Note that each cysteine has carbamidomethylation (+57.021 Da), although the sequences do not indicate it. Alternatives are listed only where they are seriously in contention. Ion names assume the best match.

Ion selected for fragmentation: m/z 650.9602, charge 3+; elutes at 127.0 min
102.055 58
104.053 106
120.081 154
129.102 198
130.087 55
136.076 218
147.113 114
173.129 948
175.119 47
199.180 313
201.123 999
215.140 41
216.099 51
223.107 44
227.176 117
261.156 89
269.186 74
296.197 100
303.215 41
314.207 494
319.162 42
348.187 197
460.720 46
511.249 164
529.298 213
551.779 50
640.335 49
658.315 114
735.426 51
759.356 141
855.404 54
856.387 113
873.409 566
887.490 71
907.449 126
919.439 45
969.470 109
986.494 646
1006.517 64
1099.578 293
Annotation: 147.113 -> y1+ +K; 319.162 -> y3+ +GD; 529.298 -> y5+ +PL; 907.449 -> y8+ +SYQ; 1006.517 -> y9+ +V; 129.102 -> y1-H2O+; 130.087 -> y1-NH3+; 640.335 -> y6-NH3+; 102.055 -> Imm-E; 104.053 -> Imm-M; 136.076 -> Imm-Y
Possible identities: {"MMEYGTTMVSYQPLGDK": 0.90}
Modified residues: none
Calculated monoisotopic mass: 1949.8573 Da
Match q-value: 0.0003
From protein: Glutamate decarboxylase 2 (GAD2, Q05329)
Location: 537-553
Protein's organism: Homo sapiens
Observed mass: 1949.859 Da

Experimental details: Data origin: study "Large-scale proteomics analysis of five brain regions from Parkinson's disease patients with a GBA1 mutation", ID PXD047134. Species of origin: Homo sapiens. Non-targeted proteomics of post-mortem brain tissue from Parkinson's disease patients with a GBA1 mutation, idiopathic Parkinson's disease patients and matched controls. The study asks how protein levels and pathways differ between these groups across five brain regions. Recorded for this sample: material: brain tissue; clinical group: control. Proteins were proteolysed with trypsin. The peptide ions were fragmented by HCD; the mass spectrometer was Q Exactive HF.